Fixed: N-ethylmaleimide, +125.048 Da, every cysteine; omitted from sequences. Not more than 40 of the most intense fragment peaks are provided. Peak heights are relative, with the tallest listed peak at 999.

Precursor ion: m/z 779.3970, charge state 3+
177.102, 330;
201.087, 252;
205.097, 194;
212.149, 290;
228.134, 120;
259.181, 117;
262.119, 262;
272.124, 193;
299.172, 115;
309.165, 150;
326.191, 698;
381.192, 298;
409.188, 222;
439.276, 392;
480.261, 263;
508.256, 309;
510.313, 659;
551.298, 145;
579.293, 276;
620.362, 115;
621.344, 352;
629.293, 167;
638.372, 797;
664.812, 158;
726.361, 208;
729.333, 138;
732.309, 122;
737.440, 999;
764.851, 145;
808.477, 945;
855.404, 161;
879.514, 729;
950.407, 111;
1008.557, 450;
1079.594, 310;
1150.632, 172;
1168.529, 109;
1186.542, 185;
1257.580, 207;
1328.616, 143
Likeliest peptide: GFGFVAFETTEAAEAAVQALNGK[Label:13C(6)15N(2)]
Probability: 99%
Other contenders: none
Mods: a heavy SILAC label on K23; Theoretical neutral mass: 2335.1576 Da; Error: +5.0 ppm; Share of listed intensity explained: 91%; Bond coverage: 18 of 22; From protein: Polyadenylate-binding protein (pAbp, P21187); Protein's organism: Drosophila melanogaster; Neutral mass: 2335.169 Da; Order not shown by the fragments: G1-F2, T9-E11, G22-K23
Marked peaks:
a2	177.102
EA internal	201.087
b2	205.097
y2	212.149
VQ internal	228.134
b3	262.119
EAA internal	272.124
AVQ internal	299.172
y3-NH3	309.165
y3	326.191
a4	381.192
b4	409.188
y4	439.276
a5	480.261
b5	508.256
y5	510.313
a6	551.298
b6	579.293
y6-NH3	621.344
y6	638.372
b7	726.361
y7	737.440
y8	808.477
b8	855.404
y9	879.514
y10	1008.557
y11	1079.594
y12	1150.632
b11-H2O	1168.529
b11	1186.542
b12	1257.580
b13	1328.616

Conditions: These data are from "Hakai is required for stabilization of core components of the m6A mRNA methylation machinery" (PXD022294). The analysed material came from Drosophila melanogaster. Conditions of this sample: strain: S2R+; material: cells; silac mix: Hakai knockdown (heavy) vs lacZ control knockdown (light), forward. Proteins were proteolysed with trypsin. MS instrument: Q Exactive Plus | fragmentation: HCD.